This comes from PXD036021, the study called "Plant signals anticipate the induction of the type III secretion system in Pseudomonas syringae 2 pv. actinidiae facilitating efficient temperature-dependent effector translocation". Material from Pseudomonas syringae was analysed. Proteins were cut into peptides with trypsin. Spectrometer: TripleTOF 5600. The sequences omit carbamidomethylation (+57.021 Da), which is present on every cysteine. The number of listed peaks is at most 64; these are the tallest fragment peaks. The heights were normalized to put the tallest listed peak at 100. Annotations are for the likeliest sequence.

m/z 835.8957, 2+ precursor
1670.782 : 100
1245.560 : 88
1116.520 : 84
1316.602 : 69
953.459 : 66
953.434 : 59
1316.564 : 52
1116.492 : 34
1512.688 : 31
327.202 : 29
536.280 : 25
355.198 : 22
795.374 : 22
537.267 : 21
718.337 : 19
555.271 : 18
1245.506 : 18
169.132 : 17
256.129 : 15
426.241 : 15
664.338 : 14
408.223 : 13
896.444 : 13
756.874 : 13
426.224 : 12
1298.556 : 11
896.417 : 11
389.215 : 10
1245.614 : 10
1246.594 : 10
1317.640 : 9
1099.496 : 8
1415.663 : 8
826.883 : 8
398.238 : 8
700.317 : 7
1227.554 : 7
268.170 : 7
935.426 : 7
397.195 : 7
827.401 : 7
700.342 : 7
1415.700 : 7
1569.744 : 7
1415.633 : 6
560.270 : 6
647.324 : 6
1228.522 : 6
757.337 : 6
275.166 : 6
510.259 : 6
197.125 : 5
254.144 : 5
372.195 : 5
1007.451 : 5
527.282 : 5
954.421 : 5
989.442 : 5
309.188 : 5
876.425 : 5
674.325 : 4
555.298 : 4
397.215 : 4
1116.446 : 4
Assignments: 275.166 [y3], 389.215 [y4], 536.280 [y5], 664.338 [y6], 795.374 [y7], 896.417 [y8], 953.459 [y9], 1116.520 [y10], 1245.560 [y11], 1316.602 [y12], 1415.663 [y13], 1512.688 [y14], 756.874 [y14^2], 1569.744 [y15], 256.129 [b3], 355.198 [b4], 426.241 [b5], 555.271 [b6], 718.337 [b7], 876.425 [b9], 1007.451 [b10], 372.195 [y4-17], 647.324 [y6-17], 935.426 [y9-18], 1099.496 [y10-17], 1227.554 [y11-18], 1228.522 [y11-17], 408.223 [b5-18], 537.267 [b6-18], 700.342 [b7-18], 757.337 [b8-18], 989.442 [b10-18], 327.202 [a4], 398.238 [a5], 527.282 [a6], 826.883 [p-18^2], 1670.782 [p], 560.270 [int. PVAEY]
Putative IDs:
  TGPVAEYGTMQFNGAK, 99%
PTMs: none
Elemental formula: C73H111N19O24S
Calculated monoisotopic mass: 1669.7770 Da
Mass error: -0.1 ppm
Matched intensity: 71%
Backbone bonds with an ion: 13 of 15
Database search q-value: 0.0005
Residues whose order the peaks leave open: G14-K16